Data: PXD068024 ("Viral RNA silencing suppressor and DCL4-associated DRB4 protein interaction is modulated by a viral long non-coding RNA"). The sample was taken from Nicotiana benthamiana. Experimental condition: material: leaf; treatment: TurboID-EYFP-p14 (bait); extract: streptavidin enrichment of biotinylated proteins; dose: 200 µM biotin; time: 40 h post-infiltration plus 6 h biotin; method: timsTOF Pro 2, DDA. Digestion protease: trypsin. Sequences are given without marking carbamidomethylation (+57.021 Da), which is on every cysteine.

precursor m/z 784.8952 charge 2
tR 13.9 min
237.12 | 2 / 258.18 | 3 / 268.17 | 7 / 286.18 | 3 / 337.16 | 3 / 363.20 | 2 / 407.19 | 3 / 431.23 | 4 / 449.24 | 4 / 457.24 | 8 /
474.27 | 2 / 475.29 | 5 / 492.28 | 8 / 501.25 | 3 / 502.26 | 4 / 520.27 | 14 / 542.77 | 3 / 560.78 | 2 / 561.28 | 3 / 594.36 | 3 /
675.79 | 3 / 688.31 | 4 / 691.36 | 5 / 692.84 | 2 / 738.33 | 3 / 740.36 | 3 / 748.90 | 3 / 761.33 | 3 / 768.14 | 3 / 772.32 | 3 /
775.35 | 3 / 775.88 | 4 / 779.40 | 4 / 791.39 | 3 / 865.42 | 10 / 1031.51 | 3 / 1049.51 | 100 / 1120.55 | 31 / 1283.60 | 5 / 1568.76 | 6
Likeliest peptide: ALTYAPSSSSEISQK
Confidence: high, 99%
Not ruled out: none found
Precursor mass error: +1.8 ppm
Share of listed intensity explained: 77%
Backbone bonds with an ion: 8 of 14
Neutral mass: 1567.776 Da
Fragment matches:
237.12 | 2 "?" / 258.18 | 3 "a3" / 268.17 | 7 "b3-H2O" / 286.18 | 3 "b3" / 337.16 | 3 "?" / 363.20 | 2 "?" / 407.19 | 3 "?" / 431.23 | 4 "b4-H2O" / 449.24 | 4 "b4" / 457.24 | 8 "?" /
474.27 | 2 "?" / 475.29 | 5 "y4" / 492.28 | 8 "a5" / 501.25 | 3 "?" / 502.26 | 4 "b5-H2O" / 520.27 | 14 "b5" / 542.77 | 3 "?" / 560.78 | 2 "y11^2+" / 561.28 | 3 "y11^2+ 13C" / 594.36 | 3 "?" /
675.79 | 3 "?" / 688.31 | 4 "?" / 691.36 | 5 "y6" / 692.84 | 2 "y13^2+" / 738.33 | 3 "?" / 740.36 | 3 "y14-H2O^2+" / 748.90 | 3 "?" / 761.33 | 3 "?" / 768.14 | 3 "?" / 772.32 | 3 "?" /
775.35 | 3 "?" / 775.88 | 4 "p-H2O^2+" / 779.40 | 4 "?" / 791.39 | 3 "b8" / 865.42 | 10 "y8" / 1031.51 | 3 "y10-H2O" / 1049.51 | 100 "y10" / 1120.55 | 31 "y11" / 1283.60 | 5 "y12" / 1568.76 | 6 "?"